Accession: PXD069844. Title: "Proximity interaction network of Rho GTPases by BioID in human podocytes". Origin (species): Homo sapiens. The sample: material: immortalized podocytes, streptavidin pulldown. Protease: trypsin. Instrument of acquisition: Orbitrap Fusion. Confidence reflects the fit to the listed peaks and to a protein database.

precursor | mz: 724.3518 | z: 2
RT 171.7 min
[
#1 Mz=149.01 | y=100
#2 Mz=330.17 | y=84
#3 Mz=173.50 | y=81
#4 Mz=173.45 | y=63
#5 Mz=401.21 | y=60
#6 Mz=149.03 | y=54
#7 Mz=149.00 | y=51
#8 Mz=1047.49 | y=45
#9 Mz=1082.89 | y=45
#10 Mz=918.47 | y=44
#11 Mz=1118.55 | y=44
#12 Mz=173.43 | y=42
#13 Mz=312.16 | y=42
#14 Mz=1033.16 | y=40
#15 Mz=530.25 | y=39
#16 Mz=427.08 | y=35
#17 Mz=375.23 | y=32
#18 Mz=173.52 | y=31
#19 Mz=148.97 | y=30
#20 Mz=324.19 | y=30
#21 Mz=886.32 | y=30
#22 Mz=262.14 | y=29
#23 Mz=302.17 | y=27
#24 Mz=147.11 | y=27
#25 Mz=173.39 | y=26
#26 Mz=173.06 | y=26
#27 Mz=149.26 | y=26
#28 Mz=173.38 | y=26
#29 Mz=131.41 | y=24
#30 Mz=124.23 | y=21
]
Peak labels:
y1 +K 147.11
y2 +D 262.14
y3 +L 375.23
y7 918.47
y8 +E 1047.49
y9 +A 1118.55
b3 +(fo)-STL 330.17
b4 +A 401.21
b5 +E 530.25
b3-H2O 312.16
a3 302.17
Matches: {"(fo)-STLAEIEDWLDK": "probable, 85%"}
Calculated mass: 1446.6878 Da; Intensity explained: 38%; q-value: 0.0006